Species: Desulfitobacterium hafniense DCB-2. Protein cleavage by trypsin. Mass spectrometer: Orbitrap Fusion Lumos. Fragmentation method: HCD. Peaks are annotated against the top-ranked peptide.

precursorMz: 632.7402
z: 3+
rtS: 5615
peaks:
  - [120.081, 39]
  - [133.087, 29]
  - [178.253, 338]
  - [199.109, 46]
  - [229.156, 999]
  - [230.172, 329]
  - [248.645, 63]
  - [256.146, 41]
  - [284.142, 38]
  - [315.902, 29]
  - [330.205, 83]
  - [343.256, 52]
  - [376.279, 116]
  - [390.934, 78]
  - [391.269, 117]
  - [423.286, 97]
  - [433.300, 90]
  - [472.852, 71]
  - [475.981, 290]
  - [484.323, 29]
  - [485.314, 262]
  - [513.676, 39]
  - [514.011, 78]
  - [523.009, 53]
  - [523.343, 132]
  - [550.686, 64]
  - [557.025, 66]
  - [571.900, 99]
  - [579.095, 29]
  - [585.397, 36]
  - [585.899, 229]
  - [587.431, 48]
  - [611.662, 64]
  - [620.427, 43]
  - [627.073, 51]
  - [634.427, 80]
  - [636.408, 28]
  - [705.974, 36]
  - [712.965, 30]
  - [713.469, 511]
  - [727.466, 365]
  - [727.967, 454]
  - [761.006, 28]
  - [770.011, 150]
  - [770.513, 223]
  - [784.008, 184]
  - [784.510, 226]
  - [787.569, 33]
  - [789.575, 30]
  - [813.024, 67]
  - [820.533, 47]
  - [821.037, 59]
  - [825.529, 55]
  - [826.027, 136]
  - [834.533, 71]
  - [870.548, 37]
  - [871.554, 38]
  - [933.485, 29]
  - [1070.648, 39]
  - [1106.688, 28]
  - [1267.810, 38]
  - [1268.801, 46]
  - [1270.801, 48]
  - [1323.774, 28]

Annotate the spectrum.
| m/z | ion |
|---|---|
| 229.156 | y2 |
| 330.205 | y3 |
| 587.431 | b1 |
| 472.852 | b2 2+ |
| 585.899 | b4 2+ |
| 634.427 | b5 2+ |
| 727.466 | b6 2+ |
| 784.008 | b7 2+ |
| 834.533 | b8 2+ |
| 825.529 | b8-H2O 2+ |
| 826.027 | b8-NH3 2+ |
| 230.172 | intact tag |
| 727.967 | b6 2+ isotope |
| 784.510 | b7 2+ isotope |

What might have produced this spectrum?
[TMT6plex]-K[TMT6plex]K[TMT6plex]PEPWLTPL
Est. probability: 0.99

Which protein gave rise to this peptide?
Peptidoglycan glycosyltransferase (Dhaf_3845, B8FS73), residues 366 to 375.

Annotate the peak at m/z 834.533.
Identity of m/z 834.533: b8 2+ - the first 8 residues (KKPEPWLT), charge 2+.